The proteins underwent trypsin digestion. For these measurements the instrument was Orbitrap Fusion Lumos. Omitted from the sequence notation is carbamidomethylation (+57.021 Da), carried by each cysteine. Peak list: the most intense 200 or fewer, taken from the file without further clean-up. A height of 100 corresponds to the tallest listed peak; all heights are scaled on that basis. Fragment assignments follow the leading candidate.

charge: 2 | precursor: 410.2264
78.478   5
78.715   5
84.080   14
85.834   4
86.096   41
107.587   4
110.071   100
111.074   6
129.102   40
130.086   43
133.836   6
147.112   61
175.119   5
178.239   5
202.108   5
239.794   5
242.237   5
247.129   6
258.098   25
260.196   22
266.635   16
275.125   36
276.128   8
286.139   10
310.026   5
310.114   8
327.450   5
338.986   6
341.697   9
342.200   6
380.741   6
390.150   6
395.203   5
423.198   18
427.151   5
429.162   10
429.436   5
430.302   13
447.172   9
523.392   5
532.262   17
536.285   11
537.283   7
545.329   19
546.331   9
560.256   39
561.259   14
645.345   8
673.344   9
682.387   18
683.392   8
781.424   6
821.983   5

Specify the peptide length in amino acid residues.
A total of 7 residues.

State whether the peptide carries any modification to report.
Yes, the peptide carries deamidation on N3.

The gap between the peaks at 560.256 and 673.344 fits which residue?
For a gap of 113.088, the match is leucine or isoleucine (L/I), with residue mass 113.084.

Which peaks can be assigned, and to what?
147.112 (y(1)), 260.196 (y(2)), 430.302 (y(4)), 545.329 (y(5)), 682.387 (y(6)), 341.697 (y(6)++), 275.125 (b(2)), 390.150 (b(3)), 447.172 (b(4)), 560.256 (b(5)), 673.344 (b(6)), 129.102 (y(1)-H2O), 130.086 (y(1)-NH3), 429.162 (b(4)-H2O), 247.129 (a(2)), 532.262 (a(5)), 645.345 (a(6)), 286.139 (int N[Deamidated]GI), 310.114 (int HN[Deamidated]G), 423.198 (int HN[Deamidated]GI), 84.080 (K-NH3 immonium), 86.096 (L/I immonium), 110.071 (H immonium), 111.074 (H immonium iso1), 276.128 (b(2) iso1), 342.200 (y(6)++ iso1), 546.331 (y(5) iso1), 561.259 (b(5) iso1), 683.392 (y(6) iso1)

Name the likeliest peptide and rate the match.
1. HHN[Deamidated]GILK, 0.99

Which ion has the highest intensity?
For m/z 110.071, the assignment is H immonium: the immonium ion of histidine.

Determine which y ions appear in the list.
y1, y2, y4, y5 and y6.

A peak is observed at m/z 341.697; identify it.
The ion at m/z 341.697 is y(6)++, corresponding to the last 6 residues (HNGILK), charge 2+.